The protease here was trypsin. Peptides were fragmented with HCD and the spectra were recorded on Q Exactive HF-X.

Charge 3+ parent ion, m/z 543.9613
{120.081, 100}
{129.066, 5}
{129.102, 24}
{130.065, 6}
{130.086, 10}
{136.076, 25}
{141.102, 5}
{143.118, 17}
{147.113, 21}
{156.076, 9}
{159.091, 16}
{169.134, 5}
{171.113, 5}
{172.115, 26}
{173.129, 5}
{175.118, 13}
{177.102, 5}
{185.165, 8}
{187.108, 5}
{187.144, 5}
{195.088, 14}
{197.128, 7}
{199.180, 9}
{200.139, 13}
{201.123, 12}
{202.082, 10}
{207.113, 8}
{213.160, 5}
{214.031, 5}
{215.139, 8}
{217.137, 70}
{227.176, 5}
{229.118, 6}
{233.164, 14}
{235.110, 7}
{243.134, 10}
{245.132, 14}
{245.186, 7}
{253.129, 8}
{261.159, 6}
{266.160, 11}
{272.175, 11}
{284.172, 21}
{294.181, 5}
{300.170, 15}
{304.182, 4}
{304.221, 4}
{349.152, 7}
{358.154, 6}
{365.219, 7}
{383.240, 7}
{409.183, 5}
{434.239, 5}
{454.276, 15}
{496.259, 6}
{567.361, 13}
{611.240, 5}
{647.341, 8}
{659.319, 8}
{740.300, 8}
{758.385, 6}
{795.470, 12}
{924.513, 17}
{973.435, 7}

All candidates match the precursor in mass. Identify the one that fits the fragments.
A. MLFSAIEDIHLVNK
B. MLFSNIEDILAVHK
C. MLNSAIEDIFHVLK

B: MLFSNIEDILAVHK.

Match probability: 99%
Marked peaks:
- Imm-F, 120.081
- y1-H2O, 129.102
- y1-NH3, 130.086
- y1, 147.113
- a2, 217.137
- b2, 245.132
- y2-H2O, 266.160
- y2, 284.172
- FSN internal, 349.152
- y3, 383.240
- y4, 454.276
- y5, 567.361
- y7, 795.470
- y8, 924.513